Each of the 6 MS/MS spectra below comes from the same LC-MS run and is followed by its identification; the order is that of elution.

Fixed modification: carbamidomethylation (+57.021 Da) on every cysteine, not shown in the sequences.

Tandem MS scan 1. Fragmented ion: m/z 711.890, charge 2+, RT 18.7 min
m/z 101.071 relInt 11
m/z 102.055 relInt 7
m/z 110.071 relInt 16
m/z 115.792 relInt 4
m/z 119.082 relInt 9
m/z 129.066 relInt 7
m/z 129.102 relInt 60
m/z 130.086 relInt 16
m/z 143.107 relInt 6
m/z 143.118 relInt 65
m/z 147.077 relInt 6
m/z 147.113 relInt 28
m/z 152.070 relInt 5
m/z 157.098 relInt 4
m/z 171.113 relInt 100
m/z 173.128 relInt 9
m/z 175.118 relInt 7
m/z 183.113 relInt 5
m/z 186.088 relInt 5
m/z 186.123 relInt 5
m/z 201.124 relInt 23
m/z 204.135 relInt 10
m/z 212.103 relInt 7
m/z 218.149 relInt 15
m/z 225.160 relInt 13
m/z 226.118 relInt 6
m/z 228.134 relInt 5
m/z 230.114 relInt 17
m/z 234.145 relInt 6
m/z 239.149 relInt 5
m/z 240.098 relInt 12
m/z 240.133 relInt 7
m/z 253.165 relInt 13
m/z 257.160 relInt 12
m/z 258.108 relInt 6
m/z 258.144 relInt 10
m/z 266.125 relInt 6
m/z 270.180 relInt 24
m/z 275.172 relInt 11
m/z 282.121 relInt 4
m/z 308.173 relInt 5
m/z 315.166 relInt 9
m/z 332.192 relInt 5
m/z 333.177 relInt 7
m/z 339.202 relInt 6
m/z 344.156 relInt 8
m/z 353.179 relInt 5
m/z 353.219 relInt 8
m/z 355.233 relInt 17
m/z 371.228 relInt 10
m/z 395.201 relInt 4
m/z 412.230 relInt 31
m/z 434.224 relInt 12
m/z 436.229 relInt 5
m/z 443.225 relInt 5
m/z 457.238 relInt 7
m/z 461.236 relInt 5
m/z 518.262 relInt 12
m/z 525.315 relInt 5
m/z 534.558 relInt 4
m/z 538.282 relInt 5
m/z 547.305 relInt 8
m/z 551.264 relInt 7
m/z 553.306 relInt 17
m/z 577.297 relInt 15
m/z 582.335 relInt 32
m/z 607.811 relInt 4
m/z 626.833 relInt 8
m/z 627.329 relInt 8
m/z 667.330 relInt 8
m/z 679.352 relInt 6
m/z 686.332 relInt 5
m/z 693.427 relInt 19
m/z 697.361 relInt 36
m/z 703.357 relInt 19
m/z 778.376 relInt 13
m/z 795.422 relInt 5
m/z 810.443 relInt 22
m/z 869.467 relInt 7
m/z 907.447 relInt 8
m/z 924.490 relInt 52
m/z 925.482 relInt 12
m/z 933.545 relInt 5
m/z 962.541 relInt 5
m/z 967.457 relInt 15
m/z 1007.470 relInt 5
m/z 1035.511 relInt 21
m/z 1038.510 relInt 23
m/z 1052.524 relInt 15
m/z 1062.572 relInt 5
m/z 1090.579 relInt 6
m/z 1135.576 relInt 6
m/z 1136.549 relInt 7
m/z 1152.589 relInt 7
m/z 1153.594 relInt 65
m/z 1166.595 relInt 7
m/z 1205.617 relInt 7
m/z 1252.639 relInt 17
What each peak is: 101.071 -> immonium Q; 110.071 -> immonium H; 129.102 -> y1-H2O; 130.086 -> y1-NH3; 143.118 -> a2; 147.113 -> y1; 171.113 -> b2; 173.128 -> internal-VT-CO; 183.113 -> internal-VT-H2O; 201.124 -> internal-VT; 212.103 -> internal-TQ-H2O; 228.134 -> internal-NI; 230.114 -> internal-TQ; 257.160 -> y2-H2O; 258.144 -> y2-NH3; 266.125 -> internal-HQ; 270.180 -> b3; 275.172 -> y2; 308.173 -> internal-GLH; 344.156 -> internal-TQN; 353.219 -> b4-H2O; 371.228 -> b4; 395.201 -> y3-NH3; 412.230 -> y3; 436.229 -> internal-GLHQ; 443.225 -> internal-VTQN; 457.238 -> internal-TQNI; 518.262 -> y9-NH3++; 525.315 -> y4; 577.297 -> y10++; 582.335 -> y5; 626.833 -> y11++; 627.329 -> y11++ iso1; 679.352 -> y6-H2O; 697.361 -> y6; 810.443 -> y7; 924.490 -> y8; 1035.511 -> y9-NH3; 1135.576 -> y10-H2O; 1153.594 -> y10
Ranking:
- AVVTQNIDGLHQK 99%
Molecular formula: C61H103N19O20

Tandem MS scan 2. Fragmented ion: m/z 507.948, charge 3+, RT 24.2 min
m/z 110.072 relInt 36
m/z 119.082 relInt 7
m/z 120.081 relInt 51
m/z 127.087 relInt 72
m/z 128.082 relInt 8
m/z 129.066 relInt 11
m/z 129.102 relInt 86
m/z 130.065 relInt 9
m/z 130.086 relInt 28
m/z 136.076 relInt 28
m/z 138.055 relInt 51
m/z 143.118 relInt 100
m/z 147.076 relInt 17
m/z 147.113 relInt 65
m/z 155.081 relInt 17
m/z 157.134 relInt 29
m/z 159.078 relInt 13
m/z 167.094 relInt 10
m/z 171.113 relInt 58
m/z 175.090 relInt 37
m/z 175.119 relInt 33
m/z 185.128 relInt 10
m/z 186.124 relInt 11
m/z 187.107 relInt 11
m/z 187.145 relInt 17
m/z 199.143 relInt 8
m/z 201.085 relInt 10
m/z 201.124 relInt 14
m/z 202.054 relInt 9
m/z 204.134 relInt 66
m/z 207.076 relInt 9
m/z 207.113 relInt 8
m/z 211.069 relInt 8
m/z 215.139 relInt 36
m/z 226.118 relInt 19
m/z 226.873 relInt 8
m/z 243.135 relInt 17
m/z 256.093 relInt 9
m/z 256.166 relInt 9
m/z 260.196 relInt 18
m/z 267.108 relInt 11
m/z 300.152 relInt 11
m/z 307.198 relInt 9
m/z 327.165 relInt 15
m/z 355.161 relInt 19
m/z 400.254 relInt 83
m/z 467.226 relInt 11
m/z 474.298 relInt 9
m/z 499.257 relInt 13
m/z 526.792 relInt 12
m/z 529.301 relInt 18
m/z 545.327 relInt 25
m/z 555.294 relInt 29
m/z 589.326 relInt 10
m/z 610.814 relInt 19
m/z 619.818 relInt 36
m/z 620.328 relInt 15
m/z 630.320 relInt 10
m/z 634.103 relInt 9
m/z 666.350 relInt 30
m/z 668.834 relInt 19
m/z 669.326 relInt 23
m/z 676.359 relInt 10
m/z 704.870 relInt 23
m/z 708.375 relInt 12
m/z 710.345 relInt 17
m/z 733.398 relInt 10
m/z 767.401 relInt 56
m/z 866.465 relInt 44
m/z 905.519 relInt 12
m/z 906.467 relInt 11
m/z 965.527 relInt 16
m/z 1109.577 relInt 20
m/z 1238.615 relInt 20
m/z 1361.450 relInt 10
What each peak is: 110.072 -> immonium H; 129.102 -> y1-H2O; 130.086 -> y1-NH3; 143.118 -> a2; 147.113 -> y1; 171.113 -> b2; 186.124 -> y2-H2O; 187.107 -> y2-NH3; 199.143 -> internal-VV; 201.124 -> internal-VT; 204.134 -> y2; 215.139 -> internal-IE-CO; 243.135 -> internal-IE; 267.108 -> internal-HE; 300.152 -> internal-GIE; 400.254 -> y4; 526.792 -> y10++; 529.301 -> y5; 555.294 -> y11++; 610.814 -> y12-H2O++; 619.818 -> y12++; 666.350 -> y6; 676.359 -> y13++; 704.870 -> y14++; 767.401 -> y7; 866.465 -> y8; 965.527 -> y9; 1109.577 -> y11; 1238.615 -> y12
Ranking:
- IGIEGSVVTHEPVGK 99%
Molecular formula: C67H112N18O22

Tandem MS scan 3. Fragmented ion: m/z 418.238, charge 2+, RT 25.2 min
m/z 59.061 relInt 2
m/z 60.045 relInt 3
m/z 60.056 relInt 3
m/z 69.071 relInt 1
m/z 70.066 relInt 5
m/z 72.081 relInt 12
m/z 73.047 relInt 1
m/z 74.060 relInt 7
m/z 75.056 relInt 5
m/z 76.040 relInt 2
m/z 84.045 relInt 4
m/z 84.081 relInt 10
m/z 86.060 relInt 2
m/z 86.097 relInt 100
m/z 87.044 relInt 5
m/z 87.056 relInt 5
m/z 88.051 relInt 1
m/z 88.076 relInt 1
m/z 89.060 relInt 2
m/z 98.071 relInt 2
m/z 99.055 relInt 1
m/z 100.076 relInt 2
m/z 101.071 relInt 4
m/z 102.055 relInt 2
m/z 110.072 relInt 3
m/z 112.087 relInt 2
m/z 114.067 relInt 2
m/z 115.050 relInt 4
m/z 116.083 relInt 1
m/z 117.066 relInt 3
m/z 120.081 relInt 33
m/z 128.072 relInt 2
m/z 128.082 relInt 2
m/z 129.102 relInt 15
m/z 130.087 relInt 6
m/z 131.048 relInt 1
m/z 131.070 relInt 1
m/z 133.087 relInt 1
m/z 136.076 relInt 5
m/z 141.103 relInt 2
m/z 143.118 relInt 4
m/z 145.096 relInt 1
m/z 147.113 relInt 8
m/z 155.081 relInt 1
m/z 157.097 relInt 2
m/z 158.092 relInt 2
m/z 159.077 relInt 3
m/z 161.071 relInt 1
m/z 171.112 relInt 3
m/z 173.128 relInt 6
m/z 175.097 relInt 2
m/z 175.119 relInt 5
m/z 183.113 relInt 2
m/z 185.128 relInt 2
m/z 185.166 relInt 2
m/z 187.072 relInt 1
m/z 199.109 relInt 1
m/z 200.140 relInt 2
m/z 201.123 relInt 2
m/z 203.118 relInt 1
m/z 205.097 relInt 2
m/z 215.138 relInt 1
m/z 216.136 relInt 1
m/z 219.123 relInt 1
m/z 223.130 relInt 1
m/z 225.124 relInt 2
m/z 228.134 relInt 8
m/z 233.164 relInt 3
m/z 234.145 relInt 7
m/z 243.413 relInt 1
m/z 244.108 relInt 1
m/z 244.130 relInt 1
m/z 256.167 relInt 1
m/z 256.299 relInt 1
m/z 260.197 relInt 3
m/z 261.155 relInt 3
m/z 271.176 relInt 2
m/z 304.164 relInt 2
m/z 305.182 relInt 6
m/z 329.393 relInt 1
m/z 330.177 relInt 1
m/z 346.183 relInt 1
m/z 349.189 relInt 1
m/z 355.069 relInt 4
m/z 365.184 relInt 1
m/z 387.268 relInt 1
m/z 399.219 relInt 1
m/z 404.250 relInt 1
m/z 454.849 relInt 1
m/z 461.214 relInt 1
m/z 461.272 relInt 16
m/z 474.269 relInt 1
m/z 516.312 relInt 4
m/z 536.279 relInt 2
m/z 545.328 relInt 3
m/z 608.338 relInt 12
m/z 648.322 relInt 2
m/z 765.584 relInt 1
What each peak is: 60.045 -> immonium S; 72.081 -> immonium V; 84.081 -> immonium K-NH3; 86.097 -> immonium L/I; 87.056 -> a2; 115.050 -> b2; 120.081 -> immonium F; 129.102 -> y1-H2O; 130.087 -> y1-NH3; 143.118 -> internal-GL-CO; 147.113 -> y1; 157.097 -> internal-GV; 159.077 -> internal-AS; 171.112 -> internal-GL; 200.140 -> a3; 205.097 -> internal-FG; 216.136 -> y2-H2O; 228.134 -> b3; 234.145 -> y2; 304.164 -> internal-FGV; 305.182 -> y3; 404.250 -> y4; 461.272 -> y5; 608.338 -> y6
Ranking:
- GGLFGVASK 99%
Molecular formula: C38H62N10O11

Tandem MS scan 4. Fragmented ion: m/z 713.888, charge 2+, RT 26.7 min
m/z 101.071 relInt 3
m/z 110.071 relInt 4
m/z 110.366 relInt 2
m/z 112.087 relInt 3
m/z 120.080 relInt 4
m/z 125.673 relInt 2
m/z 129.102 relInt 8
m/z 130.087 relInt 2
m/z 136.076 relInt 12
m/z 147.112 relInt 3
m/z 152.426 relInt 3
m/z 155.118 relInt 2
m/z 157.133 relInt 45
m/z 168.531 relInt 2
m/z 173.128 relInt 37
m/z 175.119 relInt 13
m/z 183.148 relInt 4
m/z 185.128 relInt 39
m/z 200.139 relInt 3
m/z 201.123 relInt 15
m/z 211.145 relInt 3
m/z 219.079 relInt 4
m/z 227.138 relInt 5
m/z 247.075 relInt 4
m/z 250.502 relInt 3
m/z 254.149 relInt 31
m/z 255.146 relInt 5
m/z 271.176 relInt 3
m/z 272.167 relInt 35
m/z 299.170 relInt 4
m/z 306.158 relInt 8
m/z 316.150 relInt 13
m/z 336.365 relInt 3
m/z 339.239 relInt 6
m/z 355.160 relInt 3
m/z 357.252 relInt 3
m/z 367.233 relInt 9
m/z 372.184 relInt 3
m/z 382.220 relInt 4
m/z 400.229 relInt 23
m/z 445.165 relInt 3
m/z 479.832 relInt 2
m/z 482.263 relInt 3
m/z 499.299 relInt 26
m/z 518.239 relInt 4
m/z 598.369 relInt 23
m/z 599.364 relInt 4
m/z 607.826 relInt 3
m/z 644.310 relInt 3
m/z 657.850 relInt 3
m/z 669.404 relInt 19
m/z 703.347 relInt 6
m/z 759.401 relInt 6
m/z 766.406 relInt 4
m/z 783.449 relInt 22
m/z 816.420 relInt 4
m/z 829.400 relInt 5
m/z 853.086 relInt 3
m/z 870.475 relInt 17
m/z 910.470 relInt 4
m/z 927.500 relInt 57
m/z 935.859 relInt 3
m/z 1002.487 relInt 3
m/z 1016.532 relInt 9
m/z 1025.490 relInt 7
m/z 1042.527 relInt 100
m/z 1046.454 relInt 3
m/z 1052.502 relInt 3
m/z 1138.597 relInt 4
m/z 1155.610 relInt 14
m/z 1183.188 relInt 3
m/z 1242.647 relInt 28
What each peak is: 101.071 -> immonium Q; 112.087 -> immonium R-NH3; 157.133 -> a2; 173.128 -> internal-LS-CO; 175.119 -> y1; 185.128 -> b2; 201.123 -> internal-LS; 254.149 -> b3-H2O; 255.146 -> y2-NH3; 272.167 -> y2; 316.150 -> internal-SID; 367.233 -> b4-H2O; 382.220 -> y3-H2O; 400.229 -> y3; 482.263 -> b5-H2O; 499.299 -> y4; 598.369 -> y5; 669.404 -> y6; 783.449 -> y7; 829.400 -> b9; 870.475 -> y8; 910.470 -> b10-H2O; 927.500 -> y9; 1025.490 -> y10-NH3; 1042.527 -> y10; 1138.597 -> y11-NH3; 1155.610 -> b12; 1242.647 -> y12
Ranking:
- ALSIDGSNAVVQPR 99%
Molecular formula: C60H103N19O21

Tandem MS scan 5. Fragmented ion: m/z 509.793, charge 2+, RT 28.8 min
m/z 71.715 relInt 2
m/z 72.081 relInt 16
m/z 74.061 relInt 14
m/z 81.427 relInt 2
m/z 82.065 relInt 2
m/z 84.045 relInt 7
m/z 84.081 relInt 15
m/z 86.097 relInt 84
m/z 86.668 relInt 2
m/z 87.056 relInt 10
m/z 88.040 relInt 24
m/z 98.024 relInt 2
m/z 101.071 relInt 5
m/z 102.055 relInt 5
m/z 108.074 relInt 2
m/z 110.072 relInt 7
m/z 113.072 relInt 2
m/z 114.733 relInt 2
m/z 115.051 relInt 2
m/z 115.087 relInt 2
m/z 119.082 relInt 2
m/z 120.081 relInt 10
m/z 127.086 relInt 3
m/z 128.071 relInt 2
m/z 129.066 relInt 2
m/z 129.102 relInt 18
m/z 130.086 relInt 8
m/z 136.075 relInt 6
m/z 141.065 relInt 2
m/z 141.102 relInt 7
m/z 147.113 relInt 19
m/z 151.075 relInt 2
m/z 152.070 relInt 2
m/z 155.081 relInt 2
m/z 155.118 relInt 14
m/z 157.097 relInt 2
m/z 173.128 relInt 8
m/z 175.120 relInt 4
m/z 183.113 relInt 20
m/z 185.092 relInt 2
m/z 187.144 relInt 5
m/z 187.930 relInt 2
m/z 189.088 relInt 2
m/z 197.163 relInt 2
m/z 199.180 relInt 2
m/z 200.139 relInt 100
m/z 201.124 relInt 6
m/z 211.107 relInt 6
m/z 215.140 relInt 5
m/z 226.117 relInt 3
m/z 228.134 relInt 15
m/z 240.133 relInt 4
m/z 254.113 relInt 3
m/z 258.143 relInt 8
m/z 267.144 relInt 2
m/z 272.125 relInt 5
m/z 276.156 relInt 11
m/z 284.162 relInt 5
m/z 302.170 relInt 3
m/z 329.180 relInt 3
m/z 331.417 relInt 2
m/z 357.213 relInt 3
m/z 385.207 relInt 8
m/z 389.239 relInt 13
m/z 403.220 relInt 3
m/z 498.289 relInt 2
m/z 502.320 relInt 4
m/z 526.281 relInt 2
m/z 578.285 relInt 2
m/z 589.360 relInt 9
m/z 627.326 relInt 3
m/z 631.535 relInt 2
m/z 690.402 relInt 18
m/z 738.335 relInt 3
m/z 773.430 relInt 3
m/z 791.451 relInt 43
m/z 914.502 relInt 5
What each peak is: 74.061 -> immonium T; 84.045 -> immonium E-H2O; 84.081 -> immonium K-NH3; 86.097 -> immonium L/I; 87.056 -> a1; 102.055 -> immonium E; 129.102 -> y1-H2O; 130.086 -> y1-NH3; 147.113 -> y1; 173.128 -> internal-SL-CO; 183.113 -> internal-SL-H2O; 187.144 -> internal-LT-CO; 189.088 -> internal-TS; 200.139 -> a2; 201.124 -> internal-SL; 211.107 -> b2-NH3; 215.140 -> internal-LT; 228.134 -> b2; 258.143 -> y2-H2O; 276.156 -> y2; 284.162 -> internal-TSL-H2O; 302.170 -> internal-TSL; 329.180 -> b3; 389.239 -> y3; 403.220 -> internal-LTTS; 502.320 -> y4; 589.360 -> y5; 690.402 -> y6; 791.451 -> y7
Ranking:
- NLTTSLLEK 99%
Molecular formula: C44H79N11O16

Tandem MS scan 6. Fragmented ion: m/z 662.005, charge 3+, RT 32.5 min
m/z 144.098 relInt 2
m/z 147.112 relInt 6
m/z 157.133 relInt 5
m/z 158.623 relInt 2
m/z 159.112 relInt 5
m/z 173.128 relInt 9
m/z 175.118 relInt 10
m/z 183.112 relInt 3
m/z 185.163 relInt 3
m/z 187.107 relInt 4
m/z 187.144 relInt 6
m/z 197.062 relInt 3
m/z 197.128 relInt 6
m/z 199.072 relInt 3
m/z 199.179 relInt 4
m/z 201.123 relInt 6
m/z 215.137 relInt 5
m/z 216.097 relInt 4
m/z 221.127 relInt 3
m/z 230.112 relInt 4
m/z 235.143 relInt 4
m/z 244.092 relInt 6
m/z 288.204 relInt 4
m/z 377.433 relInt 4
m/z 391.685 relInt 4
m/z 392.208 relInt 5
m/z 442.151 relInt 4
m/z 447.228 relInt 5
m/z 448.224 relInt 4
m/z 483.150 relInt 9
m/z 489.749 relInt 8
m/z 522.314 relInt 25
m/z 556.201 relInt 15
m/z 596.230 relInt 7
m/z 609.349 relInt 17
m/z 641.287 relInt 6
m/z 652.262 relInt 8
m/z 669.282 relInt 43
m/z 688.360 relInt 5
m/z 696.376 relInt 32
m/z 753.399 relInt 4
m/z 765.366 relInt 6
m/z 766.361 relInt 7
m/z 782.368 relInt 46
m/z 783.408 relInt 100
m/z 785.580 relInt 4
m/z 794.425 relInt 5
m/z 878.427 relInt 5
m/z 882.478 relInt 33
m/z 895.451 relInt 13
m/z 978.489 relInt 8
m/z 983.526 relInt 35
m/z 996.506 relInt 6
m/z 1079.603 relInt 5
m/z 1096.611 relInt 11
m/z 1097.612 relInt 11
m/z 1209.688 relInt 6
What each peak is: 159.112 -> internal-VS-CO; 173.128 -> internal-TV-CO; 175.118 -> y1; 183.112 -> internal-TV-H2O; 187.107 -> internal-VS; 187.144 -> internal-LT-CO; 197.128 -> internal-LT-H2O; 201.123 -> internal-TV; 215.137 -> internal-LT; 216.097 -> internal-NE-CO; 244.092 -> internal-NE; 288.204 -> y2; 392.208 -> y7++; 522.314 -> y4; 609.349 -> y5; 696.376 -> y6; 783.408 -> y7; 882.478 -> y8; 983.526 -> y9; 1096.611 -> y10; 1097.612 -> y10 iso1; 1209.688 -> y11
Ranking:
- [Acetyl]-M[Oxidation]DNENLLLTVSSSPHIR 90%
Molecular formula: C83H138N24O30S

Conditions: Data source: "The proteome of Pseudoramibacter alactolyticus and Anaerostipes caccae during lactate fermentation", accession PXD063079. The study covers Anaerostipes caccae and Pseudoramibacter alactolyticus. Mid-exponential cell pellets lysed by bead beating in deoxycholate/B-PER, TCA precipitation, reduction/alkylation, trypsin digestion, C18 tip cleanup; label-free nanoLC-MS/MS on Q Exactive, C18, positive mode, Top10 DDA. Experimental condition: material: cells; time: mid-exponential phase. The protease here was trypsin. Instrument: Q Exactive, HCD.